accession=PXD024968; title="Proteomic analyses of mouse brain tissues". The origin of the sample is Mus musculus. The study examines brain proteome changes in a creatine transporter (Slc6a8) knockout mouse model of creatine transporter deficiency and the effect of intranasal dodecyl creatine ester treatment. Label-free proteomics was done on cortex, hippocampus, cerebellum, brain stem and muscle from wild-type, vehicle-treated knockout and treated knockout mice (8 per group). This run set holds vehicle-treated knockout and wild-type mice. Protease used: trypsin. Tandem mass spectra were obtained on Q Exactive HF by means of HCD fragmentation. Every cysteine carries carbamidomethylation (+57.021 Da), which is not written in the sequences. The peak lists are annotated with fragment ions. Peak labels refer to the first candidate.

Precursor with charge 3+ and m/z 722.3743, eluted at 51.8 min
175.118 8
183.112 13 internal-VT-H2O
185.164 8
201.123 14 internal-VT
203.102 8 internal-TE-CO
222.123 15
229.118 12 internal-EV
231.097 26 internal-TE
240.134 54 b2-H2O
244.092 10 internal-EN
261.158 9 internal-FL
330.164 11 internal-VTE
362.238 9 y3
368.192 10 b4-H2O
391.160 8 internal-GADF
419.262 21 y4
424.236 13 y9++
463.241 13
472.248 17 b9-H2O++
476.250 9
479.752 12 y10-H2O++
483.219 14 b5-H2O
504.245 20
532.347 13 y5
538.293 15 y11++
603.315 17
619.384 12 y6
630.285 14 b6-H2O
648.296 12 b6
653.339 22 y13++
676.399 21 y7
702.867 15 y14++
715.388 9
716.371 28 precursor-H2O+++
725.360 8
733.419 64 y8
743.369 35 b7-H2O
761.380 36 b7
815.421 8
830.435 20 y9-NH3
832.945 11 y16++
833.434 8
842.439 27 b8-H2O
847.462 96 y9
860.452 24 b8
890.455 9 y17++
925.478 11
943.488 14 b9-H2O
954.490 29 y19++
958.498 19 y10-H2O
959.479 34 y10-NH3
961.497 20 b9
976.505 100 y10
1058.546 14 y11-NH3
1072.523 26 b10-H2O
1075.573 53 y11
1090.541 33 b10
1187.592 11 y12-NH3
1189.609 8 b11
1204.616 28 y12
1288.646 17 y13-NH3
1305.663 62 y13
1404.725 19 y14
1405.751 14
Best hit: EKGADFLVTEVENGGSLGSKK (secure)
Formula: C93H153N25O34 | Bonds covered: 16 of 20 | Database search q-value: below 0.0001 | Measured neutral mass: 2164.101 Da | Order not fixed by the main ion series: E1-K2, G3-A4, S19-K21